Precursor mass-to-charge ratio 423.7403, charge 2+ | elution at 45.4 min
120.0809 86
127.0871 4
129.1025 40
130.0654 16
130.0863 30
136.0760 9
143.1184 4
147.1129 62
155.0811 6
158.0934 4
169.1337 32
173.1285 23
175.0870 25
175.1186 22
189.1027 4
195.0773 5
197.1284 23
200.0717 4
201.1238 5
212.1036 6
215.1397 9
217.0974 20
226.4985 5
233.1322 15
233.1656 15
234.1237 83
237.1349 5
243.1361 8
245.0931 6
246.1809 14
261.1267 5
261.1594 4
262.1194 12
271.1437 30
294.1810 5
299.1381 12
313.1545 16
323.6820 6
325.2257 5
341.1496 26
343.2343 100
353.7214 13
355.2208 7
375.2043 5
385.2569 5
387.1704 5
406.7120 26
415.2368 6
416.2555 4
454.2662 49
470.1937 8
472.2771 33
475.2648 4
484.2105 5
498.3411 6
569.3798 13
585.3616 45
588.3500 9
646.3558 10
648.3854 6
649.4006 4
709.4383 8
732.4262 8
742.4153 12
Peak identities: 147.1129 = y1, 246.1809 = y2, 343.2343 = y3, 472.2771 = y4, 585.3616 = y5, 732.4262 = y6, 262.1194 = b2, 375.2043 = b3, 129.1025 = y1-H2O, 130.0863 = y1-NH3, 325.2257 = y3-H2O, 454.2662 = y4-H2O, 245.0931 = b2-NH3, 234.1237 = a2, 169.1337 = internal-PV-CO, 197.1284 = internal-PV, 215.1397 = internal-LE-CO, 233.1656 = internal-FL-CO, 243.1361 = internal-LE, 261.1594 = internal-FL, 120.0809 = imm. F
Leading candidate: NFLEPVK
Reliability: 99%
Not ruled out: none
PTMs: none | Calculated mass: 845.4647 Da | Mass error: +1.6 ppm | Backbone bonds with an ion: 6 of 6 | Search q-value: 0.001 | Neutral mass: 845.466 Da | Residues whose order the peaks leave open: none

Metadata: Sample source (organism): Sporothrix sp. Protease used: trypsin. Instrument used: Orbitrap Exploris 480. Fragmentation used: HCD.